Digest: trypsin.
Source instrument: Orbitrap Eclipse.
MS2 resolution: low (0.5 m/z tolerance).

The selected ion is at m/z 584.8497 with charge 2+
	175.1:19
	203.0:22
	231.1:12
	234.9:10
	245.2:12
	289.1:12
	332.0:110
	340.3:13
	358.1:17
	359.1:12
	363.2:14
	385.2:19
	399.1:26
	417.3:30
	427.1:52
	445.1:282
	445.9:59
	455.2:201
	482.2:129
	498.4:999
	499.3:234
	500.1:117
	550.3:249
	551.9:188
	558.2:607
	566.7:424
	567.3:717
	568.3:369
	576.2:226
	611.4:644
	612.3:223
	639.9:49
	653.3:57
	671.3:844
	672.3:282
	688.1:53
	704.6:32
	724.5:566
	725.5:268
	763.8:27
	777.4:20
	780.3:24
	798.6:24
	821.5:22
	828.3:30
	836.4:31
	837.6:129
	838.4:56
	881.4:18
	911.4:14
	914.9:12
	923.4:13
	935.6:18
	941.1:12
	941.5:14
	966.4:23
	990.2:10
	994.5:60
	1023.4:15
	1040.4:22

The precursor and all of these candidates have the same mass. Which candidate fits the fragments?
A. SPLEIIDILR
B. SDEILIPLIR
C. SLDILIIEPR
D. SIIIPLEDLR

Candidate B: SDEILIPLIR. Matched b and y ions stand at 5 for A, 14 for B, 3 for C and 4 for D.

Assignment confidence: 0.99
Fragment ions: 498.4 y4 | 671.3 b6 | 611.4 y5 | 558.2 b5 | 724.5 y6 | 445.1 b4 | 672.3 b6 iso1 | 725.5 y6 iso1 | 499.3 y4 iso1 | 612.3 y5 iso1 | 837.6 y7 | 332.0 b3 | 994.5 b9 | 653.3 b6-H2O | 838.4 y7 iso1 | 427.1 b4-H2O | 203.0 b2 | 881.4 b8